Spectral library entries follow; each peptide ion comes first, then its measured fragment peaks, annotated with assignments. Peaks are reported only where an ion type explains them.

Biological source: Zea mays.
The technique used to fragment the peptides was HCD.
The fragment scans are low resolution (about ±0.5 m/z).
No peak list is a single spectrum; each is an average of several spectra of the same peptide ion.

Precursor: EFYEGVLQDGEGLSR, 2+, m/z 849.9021
135.98	62	Y immonium
175.18	11	y1
249.18	29	a2
259.18	10	b2-H2O
262.16	8	y2
277.17	24	b2
422.24	14	b3-H2O
432.32	24	y4
440.26	9	b3
551.32	7	b4-H2O
608.37	10	b5-H2O
618.43	49	y6
619.40	9	y6 13C
733.45	32	y7
734.51	9	y7 13C
843.55	8	y8-H2O
844.50	10	y8-NH3
861.53	43	y8
862.53	13	y8 13C
974.57	100	y9
975.59	32	y9 13C
1073.67	13	y10
1074.64	5	y10 13C
1130.66	56	y11
1131.60	27	y11 13C
1241.69	5	y12-H2O
1259.69	24	y12
1260.69	14	y12 13C
1422.81	11	y13
1423.78	7	y13 13C
P(correct): 99%

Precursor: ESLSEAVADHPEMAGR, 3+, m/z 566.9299
303.23	4	y3
434.30	11	y4
541.93	34	y10(2+)
563.36	7	y5
564.38	2	y5 13C
660.41	100	y6
661.41	21	y6 13C
685.53	45	y13(2+)
742.08	8	y14(2+)
912.49	17	y8
983.53	27	y9
984.53	8	y9 13C
1082.59	6	y10
P(correct): 99%